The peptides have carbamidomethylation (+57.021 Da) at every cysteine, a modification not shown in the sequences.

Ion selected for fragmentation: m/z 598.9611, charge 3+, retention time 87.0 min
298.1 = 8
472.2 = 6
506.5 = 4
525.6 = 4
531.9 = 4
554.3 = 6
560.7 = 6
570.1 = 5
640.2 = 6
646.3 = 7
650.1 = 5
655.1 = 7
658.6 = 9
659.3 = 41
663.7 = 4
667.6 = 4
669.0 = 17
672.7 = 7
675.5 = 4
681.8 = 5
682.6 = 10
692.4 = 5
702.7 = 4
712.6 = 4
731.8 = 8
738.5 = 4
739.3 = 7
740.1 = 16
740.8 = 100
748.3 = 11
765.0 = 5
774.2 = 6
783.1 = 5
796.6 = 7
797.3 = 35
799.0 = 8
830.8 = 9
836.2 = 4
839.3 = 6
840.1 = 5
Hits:
- DSLYTSYYHSHPILV [high]
Elemental formula: C84H119N19O25
Precursor mass error: -0.5 ppm
Explained intensity: 48%
Measured neutral mass: 1793.861 Da
Residues the ladder does not order: D1-S2, T5-V15
Assignments: 659.3 y11++, 740.8 y12++ +Y, 797.3 y13++ +L, 298.1 b3-H2O+, 669.0 b11-H2O++

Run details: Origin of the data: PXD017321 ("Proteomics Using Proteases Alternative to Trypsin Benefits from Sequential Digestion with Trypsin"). Origin (species): Schizosaccharomyces pombe OY26. Experimental condition: strain: oy26; material: whole cell lysate; extract: in-gel digest with AspN. Proteolytic enzyme: Asp-N. Acquisition details: instrument LTQ Orbitrap Elite, fragmentation CID. The fragment scans are low resolution (about ±0.5 m/z).